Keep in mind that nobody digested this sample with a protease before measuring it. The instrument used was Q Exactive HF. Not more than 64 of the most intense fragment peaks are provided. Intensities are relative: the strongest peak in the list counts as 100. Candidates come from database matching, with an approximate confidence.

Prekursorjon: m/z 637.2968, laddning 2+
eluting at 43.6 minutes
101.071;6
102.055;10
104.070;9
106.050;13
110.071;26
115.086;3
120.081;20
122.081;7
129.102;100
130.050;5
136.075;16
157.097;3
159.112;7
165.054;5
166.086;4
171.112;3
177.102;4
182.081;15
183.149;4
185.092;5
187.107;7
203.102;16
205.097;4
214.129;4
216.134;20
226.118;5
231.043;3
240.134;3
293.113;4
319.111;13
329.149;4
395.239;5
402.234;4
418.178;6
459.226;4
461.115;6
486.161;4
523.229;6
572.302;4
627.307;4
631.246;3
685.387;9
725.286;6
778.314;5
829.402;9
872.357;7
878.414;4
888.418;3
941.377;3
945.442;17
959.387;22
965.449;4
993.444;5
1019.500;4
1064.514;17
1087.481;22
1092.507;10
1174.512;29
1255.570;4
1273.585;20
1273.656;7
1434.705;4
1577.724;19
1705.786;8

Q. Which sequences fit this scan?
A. VSKSFSDHGFY, probability 0.99

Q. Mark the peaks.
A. [(182.081, "y1"), (329.149, "y2"), (523.229, "y4"), (725.286, "y6"), (872.357, "y7"), (959.387, "y8"), (1087.481, "y9"), (1174.512, "y10"), (187.107, "b2"), (402.234, "b4"), (888.418, "b8"), (945.442, "b9"), (1092.507, "b10"), (941.377, "y8-H2O"), (159.112, "a2"), (1064.514, "a10"), (1273.585, "precursor"), (110.071, "Imm-H"), (120.081, "Imm-F"), (136.075, "Imm-Y")]

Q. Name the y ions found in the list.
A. y1, y2, y4, y6, y7, y8, y9 and y10.

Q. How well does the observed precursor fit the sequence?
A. Expected m/z 637.2960; deviation +1.2 ppm.

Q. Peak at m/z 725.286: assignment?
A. The signal at m/z 725.286 corresponds to y6, namely the last 6 residues (SDHGFY), charge 1+.

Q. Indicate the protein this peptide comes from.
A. PALM2-AKAP2 fusion protein (PALM2AKAP2, Q9Y2D5, Homo sapiens), residues 771 to 781.